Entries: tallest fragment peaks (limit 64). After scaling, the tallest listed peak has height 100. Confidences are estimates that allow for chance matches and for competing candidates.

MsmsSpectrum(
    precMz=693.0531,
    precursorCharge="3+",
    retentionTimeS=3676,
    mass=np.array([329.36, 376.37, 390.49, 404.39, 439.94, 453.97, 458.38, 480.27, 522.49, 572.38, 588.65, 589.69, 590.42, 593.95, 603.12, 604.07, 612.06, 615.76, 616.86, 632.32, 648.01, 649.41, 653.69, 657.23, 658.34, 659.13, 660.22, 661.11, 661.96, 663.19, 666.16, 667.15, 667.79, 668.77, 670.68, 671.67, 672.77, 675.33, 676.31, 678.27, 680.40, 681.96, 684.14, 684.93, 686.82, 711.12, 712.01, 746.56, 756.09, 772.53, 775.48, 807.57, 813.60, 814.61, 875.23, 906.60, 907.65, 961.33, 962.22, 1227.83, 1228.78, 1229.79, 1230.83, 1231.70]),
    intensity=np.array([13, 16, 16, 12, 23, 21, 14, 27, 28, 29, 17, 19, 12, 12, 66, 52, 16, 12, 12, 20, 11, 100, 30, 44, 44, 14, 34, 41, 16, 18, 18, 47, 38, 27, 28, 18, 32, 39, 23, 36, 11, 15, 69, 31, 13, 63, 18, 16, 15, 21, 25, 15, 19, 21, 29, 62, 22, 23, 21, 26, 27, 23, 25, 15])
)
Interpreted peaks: [(657.23, "y7"), (772.53, "y8 +D"), (681.96, "y14²⁺"), (522.49, "b7²⁺"), (653.69, "b9²⁺ +YV"), (711.12, "b10²⁺ +D"), (875.23, "b14²⁺"), (329.36, "y3 or y7²⁺"), (458.38, "y4 or b5²⁺")]
Top candidate: [TMT6plex]-K[TMT6plex]AGLSAGYVDAGAEPGR
Confidence: 0.98
PTMs: a TMT 6/10/11-plex tag on the N-terminus and a TMT 6/10/11-plex tag on K1; Molecular formula: C85[13C]8H151N23[15N]2O28; Share of listed intensity explained: 15%; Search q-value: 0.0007; Source protein: Lysophospholipid acyltransferase LPCAT4 (LPCAT4, Q643R3); Protein positions: 335-351; Organism: Homo sapiens; Order not fixed by the main ion series: K1-G3, L4-G7, Y8-V9, A11-E14, P15-R17

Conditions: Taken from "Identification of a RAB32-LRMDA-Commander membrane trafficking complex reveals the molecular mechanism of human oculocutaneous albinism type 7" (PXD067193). The sample analysed here came from Homo sapiens. Experimental condition: material: GFP-trap pulldown from cultured cells; treatment: GFP-trap pull-down; method: TMT 10plex, high-pH fractionated, SPS-MS3, Proteome Discoverer result file. Proteins were subjected to digestion with trypsin. Method used for fragmentation: CID. Expect fragment mass errors of up to 0.5 m/z.